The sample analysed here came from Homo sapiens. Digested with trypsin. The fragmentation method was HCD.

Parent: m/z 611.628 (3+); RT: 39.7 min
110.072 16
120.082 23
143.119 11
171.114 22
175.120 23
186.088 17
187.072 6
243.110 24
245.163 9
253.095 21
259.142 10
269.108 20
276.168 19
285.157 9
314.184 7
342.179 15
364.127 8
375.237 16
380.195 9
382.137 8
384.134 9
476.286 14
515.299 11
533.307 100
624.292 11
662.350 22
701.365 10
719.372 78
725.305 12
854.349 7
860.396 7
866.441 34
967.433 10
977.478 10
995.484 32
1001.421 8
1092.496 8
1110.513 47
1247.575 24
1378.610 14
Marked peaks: 533.307 [y_5]; 719.372 [y_7]; 1110.513 [y_10]; 866.441 [y_8]; 995.484 [y_9]; 1247.575 [y_11]; 243.110 [internal-GGQ]; 175.120 [y_1]; 120.082 [immonium F]; 662.350 [y_6]; 171.114 [b_2]; 253.095 [internal-HD]; 269.108 [internal-MH]; 276.168 [y_2]; 186.088 [internal-GQ]; 375.237 [y_3]; 110.072 [immonium H]; 342.179 [internal-GGQV]; 1378.610 [y_12]; 476.286 [y_4]; 624.292 [y_11++]; 143.119 [a_2]; 515.299 [y_5-H2O]; 259.142 [y_2-NH3]; 977.478 [y_9-H2O]; 967.433 [b_9]; 701.365 [y_7-H2O]; 285.157 [internal-GQV]; 384.134 [internal-MHD]; 1092.496 [y_10-H2O]; 364.127 [internal-HDE-H2O]; 382.137 [internal-HDE]; 860.396 [y_16++]; 187.072 [internal-GE]
First choice: LGGQVMHDEFGEGTVTR (prob. 0.99)
Modified residues: none
Calculated monoisotopic mass: 1831.8523 Da
Explained intensity: 93%
Backbone bonds with an ion: 14 of 16
Protein: E3 ubiquitin-protein ligase HERC2 (HERC2, O95714)
Residues: 2219-2235
Protein's organism: Homo sapiens
Neutral mass: 1831.862 Da